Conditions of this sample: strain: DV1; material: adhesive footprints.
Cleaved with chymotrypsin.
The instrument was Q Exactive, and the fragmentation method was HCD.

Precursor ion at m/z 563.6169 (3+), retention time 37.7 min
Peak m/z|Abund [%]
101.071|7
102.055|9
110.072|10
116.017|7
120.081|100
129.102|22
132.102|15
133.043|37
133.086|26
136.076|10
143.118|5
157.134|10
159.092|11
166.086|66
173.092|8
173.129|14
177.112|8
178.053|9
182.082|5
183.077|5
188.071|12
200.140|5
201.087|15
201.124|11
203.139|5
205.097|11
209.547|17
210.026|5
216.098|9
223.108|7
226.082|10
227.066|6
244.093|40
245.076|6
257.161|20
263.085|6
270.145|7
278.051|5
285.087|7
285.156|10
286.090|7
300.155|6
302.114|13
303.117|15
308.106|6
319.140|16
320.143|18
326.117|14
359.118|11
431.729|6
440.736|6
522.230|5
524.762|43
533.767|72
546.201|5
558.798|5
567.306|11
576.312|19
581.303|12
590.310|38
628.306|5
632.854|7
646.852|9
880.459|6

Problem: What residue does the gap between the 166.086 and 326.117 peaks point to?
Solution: The interval measures 160.031 and matches cysteine (C) with carbamidomethylation, residue mass 160.031.

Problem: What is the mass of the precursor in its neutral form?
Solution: 1687.829 Da, obtained as 3 × (m/z − 1.00728).

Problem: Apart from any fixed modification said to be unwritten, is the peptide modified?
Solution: Yes. Modification(s): carbamidomethylation on C14.

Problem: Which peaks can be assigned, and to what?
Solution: imm(F) = 120.08 | b10^2 = 533.77 | y1 = 166.09 | b10-H2O^2 = 524.76 | b11^2 = 590.31 | imm(C(cam)) = 133.04 | b2 = 201.09 | y2 = 326.12 | b11-H2O^2 = 581.30 | imm(H) = 110.07 | b12^2 = 646.85 | a1 = 102.06 | a2 = 173.09 | y2-H2O = 308.11 | b8^2 = 440.74 | b8-H2O^2 = 431.73 | b3 = 300.16 | b8 = 880.46 | b2-H2O = 183.08

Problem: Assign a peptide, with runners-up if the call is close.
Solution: {"EAVSSRIHADLIAC(+57.02)F": "high, 99%"}

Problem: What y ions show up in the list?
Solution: y1 and y2.

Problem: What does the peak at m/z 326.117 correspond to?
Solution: Ion: y2. m/z: 326.117. Corresponds to the last 2 residues (CF), charge 1+.

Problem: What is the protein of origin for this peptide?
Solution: VWFD domain-containing protein (BOX15_Mlig008746g5, A0A267G4B8), residues 707 to 721 (shared; other genes: 2).

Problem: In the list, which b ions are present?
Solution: b2, b3, b8, b10, b11 and b12.